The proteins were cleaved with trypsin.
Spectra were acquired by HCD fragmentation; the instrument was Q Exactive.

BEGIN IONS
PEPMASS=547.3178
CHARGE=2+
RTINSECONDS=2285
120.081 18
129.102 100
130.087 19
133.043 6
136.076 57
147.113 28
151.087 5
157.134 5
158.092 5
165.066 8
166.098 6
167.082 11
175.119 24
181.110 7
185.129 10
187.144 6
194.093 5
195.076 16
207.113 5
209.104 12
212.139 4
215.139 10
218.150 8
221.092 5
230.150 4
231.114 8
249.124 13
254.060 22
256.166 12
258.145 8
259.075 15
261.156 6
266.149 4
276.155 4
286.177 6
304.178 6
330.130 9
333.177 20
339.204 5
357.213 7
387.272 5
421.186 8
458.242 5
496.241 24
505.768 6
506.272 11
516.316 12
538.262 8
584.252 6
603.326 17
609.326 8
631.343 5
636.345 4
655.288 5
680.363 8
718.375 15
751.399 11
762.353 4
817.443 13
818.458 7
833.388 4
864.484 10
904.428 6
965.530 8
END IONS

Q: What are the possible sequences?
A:
1. KTLAALYGEK	0.99

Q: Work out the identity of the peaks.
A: 129.102 is y1-18 | 130.087 is y1-17 | 136.076 is Y immonium | 147.113 is y1 | 212.139 is b2-18 | 230.150 is b2 | 256.166 is LAA internal | 258.145 is y2-18 | 276.155 is y2 | 286.177 is TLA internal | 333.177 is y3 | 357.213 is TLAA internal | 496.241 is y4 | 609.326 is y5 | 680.363 is y6 | 751.399 is y7 | 864.484 is y8 | 965.530 is y9

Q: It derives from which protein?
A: Triosephosphate isomerase (tpiA, Q73NB9), residues 191 to 200.